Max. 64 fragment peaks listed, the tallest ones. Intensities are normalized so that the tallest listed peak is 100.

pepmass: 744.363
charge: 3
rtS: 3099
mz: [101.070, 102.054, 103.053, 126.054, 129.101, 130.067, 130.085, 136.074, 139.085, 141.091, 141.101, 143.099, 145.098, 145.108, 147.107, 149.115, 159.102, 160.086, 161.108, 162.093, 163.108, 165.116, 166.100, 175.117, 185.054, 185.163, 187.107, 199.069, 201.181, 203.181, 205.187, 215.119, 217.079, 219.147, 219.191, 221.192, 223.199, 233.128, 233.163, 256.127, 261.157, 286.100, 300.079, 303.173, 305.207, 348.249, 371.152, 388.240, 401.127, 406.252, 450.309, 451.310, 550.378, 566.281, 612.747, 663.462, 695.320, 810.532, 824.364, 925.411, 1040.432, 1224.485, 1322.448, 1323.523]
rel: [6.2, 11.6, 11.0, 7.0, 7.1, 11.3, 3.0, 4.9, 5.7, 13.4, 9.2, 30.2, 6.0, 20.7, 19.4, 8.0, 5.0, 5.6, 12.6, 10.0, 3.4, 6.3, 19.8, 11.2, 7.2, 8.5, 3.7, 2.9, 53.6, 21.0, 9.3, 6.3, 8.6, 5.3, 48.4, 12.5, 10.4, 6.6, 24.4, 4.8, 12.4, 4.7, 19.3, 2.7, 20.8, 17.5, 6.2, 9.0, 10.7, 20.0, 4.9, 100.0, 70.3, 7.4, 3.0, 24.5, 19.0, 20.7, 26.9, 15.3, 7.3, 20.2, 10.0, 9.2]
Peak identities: y1 +K[iTRAQ8plex] 451.310 | y2 +V 550.378 | y3 +L 663.462 | y4 +F 810.532 | b1 +[iTRAQ8plex]-T 406.252 | b2 +C[Carbamidomethyl] 566.281 | b3 +E 695.320 | b4 +E 824.364 | b5 +T 925.411 | b6 +D 1040.432 | b8 +S[Phospho]D 1322.448 | b8-H3PO4 1224.485 | immonium E 102.054 | whole tag 305.207
Ranked matches:
1. [iTRAQ8plex]-TC[Carbamidomethyl]EETDS[Phospho]DVFLVK[iTRAQ8plex] [99%]
Chemical formula: C79[13C]14H152N21[15N]2O35PS; Calculated monoisotopic mass: 2230.0690 Da; Explained intensity: 40%; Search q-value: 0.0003; Neutral mass: 2230.067 Da; Order not shown by the fragments: S7-D8

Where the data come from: Organism(s): Drosophila melanogaster. Sample details: material: male reproductive system (testis, accessory gland, ejaculatory duct, ejaculatory bulb); extract: TiO2 phosphopeptide enrichment; mixed conditions: Wolbachia wMel-infected and uninfected males, 3 replicates each. Digested with trypsin. Instrument and fragmentation method: Q Exactive HF, HCD.